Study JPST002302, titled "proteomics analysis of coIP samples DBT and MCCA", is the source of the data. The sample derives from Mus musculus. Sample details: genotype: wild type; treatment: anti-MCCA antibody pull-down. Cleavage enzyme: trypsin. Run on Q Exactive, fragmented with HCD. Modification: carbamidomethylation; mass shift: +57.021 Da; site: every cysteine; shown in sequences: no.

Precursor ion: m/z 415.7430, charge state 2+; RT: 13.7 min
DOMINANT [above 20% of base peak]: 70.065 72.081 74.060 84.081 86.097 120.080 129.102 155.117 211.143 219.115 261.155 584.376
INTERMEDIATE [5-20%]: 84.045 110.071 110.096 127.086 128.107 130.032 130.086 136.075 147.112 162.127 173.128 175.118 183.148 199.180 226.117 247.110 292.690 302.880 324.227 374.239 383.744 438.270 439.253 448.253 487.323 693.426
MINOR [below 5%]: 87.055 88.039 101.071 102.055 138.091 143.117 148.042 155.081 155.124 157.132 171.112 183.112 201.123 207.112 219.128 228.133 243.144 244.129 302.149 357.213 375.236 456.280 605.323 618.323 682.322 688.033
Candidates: {"M[+15.9949]VPLLNK": "99%"}
Modifications: oxidation on M1
Formula: C37H67N9O10S
Precursor mass error: -2.1 ppm
Stretches of unproven order: M1-V2
Peak identities: 147.11 y1, 261.16 y2, 374.24 y3, 487.32 y4, 584.38 y5, 292.69 y5^2, 247.11 b2, 129.10 y1-H2O, 130.09 y1-NH3, 243.14 y2-H2O, 244.13 y2-NH3, 357.21 y3-NH3, 183.11 b2-CH4SO, 219.12 a2, 383.74 p-CH4SO^2, 183.15 int. PL-CO, 211.14 int. PL, 228.13 int. LN, 324.23 int. PLL, 438.27 int. PLLN, 70.07 imm(P), 72.08 imm(V), 84.08 imm(K-NH3), 86.10 imm(L/I), 87.06 imm(N)